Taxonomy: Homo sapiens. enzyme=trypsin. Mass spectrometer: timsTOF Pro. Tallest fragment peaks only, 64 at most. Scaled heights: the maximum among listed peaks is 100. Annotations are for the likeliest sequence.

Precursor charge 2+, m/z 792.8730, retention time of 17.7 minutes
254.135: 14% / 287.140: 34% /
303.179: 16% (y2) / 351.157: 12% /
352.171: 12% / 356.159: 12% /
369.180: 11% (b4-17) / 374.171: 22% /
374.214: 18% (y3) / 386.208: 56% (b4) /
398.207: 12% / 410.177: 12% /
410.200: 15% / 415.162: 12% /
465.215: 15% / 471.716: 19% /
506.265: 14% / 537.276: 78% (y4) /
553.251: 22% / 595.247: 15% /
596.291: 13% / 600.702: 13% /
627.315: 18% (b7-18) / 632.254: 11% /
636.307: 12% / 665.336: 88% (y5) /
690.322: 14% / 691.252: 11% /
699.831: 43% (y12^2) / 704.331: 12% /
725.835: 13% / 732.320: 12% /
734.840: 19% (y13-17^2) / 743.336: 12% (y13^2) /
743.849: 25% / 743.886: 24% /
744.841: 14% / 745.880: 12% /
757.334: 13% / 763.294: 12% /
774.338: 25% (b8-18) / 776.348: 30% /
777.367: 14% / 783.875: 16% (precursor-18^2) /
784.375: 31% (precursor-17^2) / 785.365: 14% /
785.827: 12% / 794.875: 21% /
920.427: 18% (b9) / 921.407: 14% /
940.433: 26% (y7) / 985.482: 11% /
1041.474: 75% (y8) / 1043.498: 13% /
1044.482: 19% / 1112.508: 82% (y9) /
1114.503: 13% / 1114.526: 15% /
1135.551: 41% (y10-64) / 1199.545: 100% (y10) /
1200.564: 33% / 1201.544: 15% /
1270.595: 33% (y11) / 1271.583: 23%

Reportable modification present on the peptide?
Yes, the peptide has oxidation on M8.

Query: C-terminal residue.
Residue: arginine (R).

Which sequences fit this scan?
- VSQASATM(+15.99)QQYAQR, secure, 99%

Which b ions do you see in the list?
b4 and b9.